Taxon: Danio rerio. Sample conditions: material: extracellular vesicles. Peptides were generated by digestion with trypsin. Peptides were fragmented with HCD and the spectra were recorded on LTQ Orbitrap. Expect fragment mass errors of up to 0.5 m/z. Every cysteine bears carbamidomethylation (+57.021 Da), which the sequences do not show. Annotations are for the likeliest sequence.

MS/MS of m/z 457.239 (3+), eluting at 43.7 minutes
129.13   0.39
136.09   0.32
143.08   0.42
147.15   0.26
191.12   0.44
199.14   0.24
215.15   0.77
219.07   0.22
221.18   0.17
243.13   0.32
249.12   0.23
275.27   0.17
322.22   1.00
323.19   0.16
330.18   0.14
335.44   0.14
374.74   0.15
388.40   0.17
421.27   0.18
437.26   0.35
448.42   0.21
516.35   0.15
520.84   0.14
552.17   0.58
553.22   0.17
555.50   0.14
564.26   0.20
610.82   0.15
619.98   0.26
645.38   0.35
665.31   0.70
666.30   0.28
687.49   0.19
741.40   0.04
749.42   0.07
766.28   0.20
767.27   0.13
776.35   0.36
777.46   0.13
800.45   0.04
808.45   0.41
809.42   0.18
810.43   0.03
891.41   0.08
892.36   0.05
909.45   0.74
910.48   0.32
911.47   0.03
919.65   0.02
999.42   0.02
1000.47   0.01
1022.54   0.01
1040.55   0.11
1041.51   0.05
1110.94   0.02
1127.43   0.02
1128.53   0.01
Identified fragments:
y(1)+ +K 147.15
y(2)+ +K 275.27
y(3)+ +L 388.40
y(4)+ +Q 516.35
y(5)+ +E 645.38
y(6)+ +Y 808.45
y(7)+ +T 909.45
y(8)+ +M 1040.55
y(8)++ 520.84
y(9)+ +S 1127.43
y(9)++ 564.26
b(2)+ +LE 243.13
b(3)+ +S 330.18
y(1)-H2O+ 129.13
y(7)-H2O+ 891.41
y(9)-H2O++ 555.50
y(10)-H2O++ 619.98
a(2)+ 215.15
immonium Y 136.09
y(6)+ isotope 809.42
y(7)-H2O+ isotope 892.36
y(7)+ isotope 910.48
y(8)+ isotope 1041.51
y(9)+ isotope 1128.53
Call: LESMTYEQLKK (confident, 99%)
PTMs: none
Calculated monoisotopic mass: 1368.6959 Da
Explained intensity: 45%
Backbone bonds with an ion: 9 of 10
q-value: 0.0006
Order taken from the database: L1-E2